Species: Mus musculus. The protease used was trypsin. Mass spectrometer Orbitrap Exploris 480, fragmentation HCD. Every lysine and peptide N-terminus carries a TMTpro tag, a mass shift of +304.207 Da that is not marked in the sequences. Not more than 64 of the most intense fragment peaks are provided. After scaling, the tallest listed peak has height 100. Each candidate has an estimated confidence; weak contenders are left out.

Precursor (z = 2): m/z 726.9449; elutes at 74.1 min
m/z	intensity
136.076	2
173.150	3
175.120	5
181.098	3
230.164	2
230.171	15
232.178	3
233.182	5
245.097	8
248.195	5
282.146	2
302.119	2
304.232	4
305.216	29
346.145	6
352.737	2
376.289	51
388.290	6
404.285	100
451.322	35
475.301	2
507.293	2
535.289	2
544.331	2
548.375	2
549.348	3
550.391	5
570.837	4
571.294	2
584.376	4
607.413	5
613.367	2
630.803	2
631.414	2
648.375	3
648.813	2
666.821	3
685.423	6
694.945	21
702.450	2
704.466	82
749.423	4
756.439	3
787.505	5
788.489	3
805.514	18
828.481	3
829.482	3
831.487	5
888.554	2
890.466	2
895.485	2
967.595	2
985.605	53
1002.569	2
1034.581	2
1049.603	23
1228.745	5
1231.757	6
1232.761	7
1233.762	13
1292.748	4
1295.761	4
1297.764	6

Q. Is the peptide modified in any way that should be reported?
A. Yes - oxidation on M3.

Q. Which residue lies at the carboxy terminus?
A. K, that is, lysine.

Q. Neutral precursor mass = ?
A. 1451.875 Da, which is the difference m/z − 1.00728 multiplied by 2.

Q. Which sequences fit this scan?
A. VPM(+15.99)TPGVK, probability 99%

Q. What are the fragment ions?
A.
ion	m/z
b1	404.29
y4	704.47
y7-CH4SO	985.61
a1	376.29
y1	451.32
tag ion	305.22
y7	1049.60
p-CH4SO^2+	694.95
y5	805.51
PM(+15.99) internal	245.10
b4-CH4SO	685.42
PM(+15.99)T internal	346.15
y2	550.39
y3	607.41
y5-H2O	787.51
b4	749.42
b3-CH4SO	584.38
b3	648.38
y5-NH3	788.49
y4^2+	352.74
y6-CH4SO	888.55
b7	1002.57

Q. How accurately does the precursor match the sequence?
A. The mass error is +5.9 ppm, as the calculated m/z is 726.9406.

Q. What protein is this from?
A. Sarcoplasmic/endoplasmic reticulum calcium ATPase 2 (Atp2a2, O55143), residues 534 to 541.

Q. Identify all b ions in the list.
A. b1, b3, b4 and b7.